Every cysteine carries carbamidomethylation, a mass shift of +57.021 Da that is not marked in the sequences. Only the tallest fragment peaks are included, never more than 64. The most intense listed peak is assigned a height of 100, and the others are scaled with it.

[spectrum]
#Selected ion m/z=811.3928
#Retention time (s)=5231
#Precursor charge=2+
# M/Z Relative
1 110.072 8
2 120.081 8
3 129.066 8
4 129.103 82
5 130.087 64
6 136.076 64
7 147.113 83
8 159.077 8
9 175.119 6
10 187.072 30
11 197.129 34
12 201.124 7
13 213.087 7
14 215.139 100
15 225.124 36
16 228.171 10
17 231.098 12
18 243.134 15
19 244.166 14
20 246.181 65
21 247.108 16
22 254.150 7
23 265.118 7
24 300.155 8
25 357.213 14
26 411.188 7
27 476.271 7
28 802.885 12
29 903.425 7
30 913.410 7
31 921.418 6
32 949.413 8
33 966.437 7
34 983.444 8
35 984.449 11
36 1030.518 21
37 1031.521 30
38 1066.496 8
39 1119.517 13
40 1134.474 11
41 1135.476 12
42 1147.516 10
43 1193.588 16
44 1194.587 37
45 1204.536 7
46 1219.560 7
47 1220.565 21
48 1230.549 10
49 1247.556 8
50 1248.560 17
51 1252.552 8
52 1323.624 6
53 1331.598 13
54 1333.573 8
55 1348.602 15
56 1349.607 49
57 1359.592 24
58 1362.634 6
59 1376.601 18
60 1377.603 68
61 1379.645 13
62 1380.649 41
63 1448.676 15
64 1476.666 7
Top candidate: no reliable match
Precursor neutral mass: 1620.771 Da

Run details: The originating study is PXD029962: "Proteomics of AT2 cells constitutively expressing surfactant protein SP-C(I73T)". Species sampled: Mus musculus. Sample conditions: strain: C57BL/6J; material: isolated lung alveolar type 2 cells; genotype: Sftpc I73T knock-in with Emc3 deletion in AT2 cells (I73T/CreERT;Emc3 flox/flox). Proteolysis was carried out with trypsin. Peptides were fragmented with HCD and the spectra were recorded on Q Exactive HF.